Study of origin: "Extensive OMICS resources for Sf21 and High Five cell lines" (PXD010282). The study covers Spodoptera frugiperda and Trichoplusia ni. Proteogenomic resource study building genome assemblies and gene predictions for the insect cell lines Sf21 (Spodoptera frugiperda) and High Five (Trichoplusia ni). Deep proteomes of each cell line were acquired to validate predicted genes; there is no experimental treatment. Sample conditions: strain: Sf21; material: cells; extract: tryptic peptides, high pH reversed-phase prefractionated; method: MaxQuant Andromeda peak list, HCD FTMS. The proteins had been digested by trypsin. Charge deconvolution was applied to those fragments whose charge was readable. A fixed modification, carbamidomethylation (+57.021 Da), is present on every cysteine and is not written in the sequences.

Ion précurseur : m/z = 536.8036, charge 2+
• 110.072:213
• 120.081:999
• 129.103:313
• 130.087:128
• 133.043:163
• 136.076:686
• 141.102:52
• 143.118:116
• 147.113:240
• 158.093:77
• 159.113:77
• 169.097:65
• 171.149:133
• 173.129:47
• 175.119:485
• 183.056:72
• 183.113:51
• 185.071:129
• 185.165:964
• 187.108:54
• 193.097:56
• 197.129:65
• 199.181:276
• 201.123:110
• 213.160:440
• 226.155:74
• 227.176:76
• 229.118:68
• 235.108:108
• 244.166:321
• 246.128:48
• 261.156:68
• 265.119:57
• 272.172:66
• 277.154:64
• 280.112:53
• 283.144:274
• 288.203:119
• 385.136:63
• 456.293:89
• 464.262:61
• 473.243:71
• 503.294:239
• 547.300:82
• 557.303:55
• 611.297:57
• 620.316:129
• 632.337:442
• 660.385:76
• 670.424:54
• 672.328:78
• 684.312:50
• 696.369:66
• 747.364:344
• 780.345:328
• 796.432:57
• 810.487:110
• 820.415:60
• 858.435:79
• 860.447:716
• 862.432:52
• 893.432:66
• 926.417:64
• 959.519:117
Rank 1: IVLDEGAVTR 99%
Mods: none
Matched intensity: 35%
Bonds covered: 6 of 9
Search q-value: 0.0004
Source protein: Uncharacterized protein LOC118280712 isoform X2 (LOC118280712, A0A9R0DXS0)
Precursor neutral mass: 1071.593 Da
Order not shown by the fragments: G6-T9
Annotation: 158.09 is y1-NH3; 175.12 is y1; 185.17 is a2; 213.16 is b2; 503.29 is y5; 632.34 is y6; 747.36 is y7; 860.45 is y8; 959.52 is y9